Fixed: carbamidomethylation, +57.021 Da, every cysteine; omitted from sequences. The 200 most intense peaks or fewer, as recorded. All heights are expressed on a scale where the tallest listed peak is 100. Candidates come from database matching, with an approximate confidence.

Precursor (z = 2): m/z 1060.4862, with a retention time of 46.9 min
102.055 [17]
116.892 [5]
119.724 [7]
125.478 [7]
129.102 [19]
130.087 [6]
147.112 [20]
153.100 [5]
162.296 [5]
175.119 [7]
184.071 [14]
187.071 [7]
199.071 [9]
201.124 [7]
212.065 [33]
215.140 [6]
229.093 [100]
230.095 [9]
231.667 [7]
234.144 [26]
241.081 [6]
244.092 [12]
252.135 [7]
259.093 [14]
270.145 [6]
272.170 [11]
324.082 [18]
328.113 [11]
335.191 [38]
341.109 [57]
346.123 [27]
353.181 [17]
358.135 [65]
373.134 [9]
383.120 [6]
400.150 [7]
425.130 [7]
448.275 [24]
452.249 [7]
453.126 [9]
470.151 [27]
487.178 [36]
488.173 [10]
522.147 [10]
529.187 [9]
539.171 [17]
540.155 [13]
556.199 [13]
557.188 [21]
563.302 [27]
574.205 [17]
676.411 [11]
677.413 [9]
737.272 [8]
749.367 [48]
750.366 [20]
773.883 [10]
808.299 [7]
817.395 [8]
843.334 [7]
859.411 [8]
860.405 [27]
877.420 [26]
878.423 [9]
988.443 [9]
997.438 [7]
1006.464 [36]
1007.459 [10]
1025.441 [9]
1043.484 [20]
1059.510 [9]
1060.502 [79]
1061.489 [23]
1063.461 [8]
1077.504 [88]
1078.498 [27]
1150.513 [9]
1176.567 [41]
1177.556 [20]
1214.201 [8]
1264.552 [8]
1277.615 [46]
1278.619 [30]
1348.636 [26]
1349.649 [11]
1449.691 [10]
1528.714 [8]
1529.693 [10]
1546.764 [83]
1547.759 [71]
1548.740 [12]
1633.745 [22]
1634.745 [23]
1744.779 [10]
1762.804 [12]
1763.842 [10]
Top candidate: NNEESPTATVAEQGEDITSK (prob. 0.99)
Elemental formula: C85H138N24O39
Bonds covered: 17 of 19
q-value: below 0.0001
Protein: Peptidyl-prolyl cis-trans isomerase FKBP5 (FKBP5, Q13451)
Position in protein: 9-28
Taxon: Homo sapiens
Observed mass: 2118.958 Da
Order not shown by the fragments: G14-E15
Peaks accounted for: 229.093 b(2), 1077.504 y(10), 1546.764 y(15), 1547.759 y(15) M+1, 358.135 b(3), 341.109 b(3)-NH3, 749.367 y(7), 1277.615 y(12), 1176.567 y(11), 335.191 y(3), 487.178 b(4), 1006.464 y(9), 212.065 b(2)-NH3, 1278.619 y(12) M+1, 563.302 y(5), 1078.498 y(10) M+1, 346.123 int(EES), 470.151 b(4)-NH3, 860.405 y(8)-NH3, 1348.636 y(13), 234.144 y(2), 877.420 y(8), 448.275 y(4), 557.188 b(5)-NH3, 750.366 y(7) M+1, 147.112 y(1), 129.102 y(1)-H2O, 574.205 b(5), 102.055 imm. E, 259.093 int(EE), 556.199 b(5)-H2O, 244.092 int(NE), 1762.804 y(17), 1349.649 y(13) M+1, 328.113 int(EES-H2O), 773.883 y(15)^2+, 1007.459 y(9) M+1, 1449.691 y(14), 230.095 b(2) M+1, 878.423 y(8) M+1, 373.134 int(NEE), 1025.441 b(10)-H2O, 988.443 y(9)-H2O, 859.411 y(8)-H2O, 817.395 y(16)^2+, 201.124 int(TV), 252.135 int(PTA-H2O), 843.334 b(8), 187.071 int(GE), 241.081 int(EE-H2O), 130.087 y(1)-NH3, 215.140 int(IT), 270.145 int(PTA)

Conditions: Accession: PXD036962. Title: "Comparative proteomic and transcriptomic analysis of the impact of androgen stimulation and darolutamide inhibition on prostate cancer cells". Organism of origin: Homo sapiens. Conditions of this sample: strain: VCaP; material: prostate cancer cell line. For digestion, trypsin was used. MS instrument: Q Exactive Plus | fragmentation: HCD.